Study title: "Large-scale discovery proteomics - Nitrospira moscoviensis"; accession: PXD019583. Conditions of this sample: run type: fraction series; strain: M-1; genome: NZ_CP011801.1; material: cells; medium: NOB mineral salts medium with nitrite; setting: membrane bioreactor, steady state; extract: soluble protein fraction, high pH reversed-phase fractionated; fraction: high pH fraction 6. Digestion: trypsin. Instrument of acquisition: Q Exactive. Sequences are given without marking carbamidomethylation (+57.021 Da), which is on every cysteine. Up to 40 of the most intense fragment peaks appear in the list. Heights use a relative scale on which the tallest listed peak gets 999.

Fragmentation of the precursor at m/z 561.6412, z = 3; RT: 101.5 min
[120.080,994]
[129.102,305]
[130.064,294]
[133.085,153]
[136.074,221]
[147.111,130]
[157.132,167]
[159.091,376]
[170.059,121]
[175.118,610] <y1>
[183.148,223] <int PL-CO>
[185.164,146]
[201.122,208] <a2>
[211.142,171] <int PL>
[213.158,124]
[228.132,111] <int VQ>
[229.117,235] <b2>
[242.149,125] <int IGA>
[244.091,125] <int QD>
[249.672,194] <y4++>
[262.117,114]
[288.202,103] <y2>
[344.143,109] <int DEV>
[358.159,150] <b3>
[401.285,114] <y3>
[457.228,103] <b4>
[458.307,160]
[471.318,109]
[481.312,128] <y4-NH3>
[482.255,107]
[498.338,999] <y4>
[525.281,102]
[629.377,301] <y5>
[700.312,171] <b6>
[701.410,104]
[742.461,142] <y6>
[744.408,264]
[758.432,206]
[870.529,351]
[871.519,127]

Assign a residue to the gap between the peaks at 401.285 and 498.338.
Delta = 97.053; match: proline (P) (residue mass 97.053).

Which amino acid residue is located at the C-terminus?
The residue is arginine (R).

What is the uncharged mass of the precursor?
1681.902 Da, the result of (m/z minus 1.00728) times 3.

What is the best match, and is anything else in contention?
LDEVQDIGALMPLLR
Confidence in the match: 0.99
Alternatives: none

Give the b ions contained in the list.
b2, b3, b4 and b6.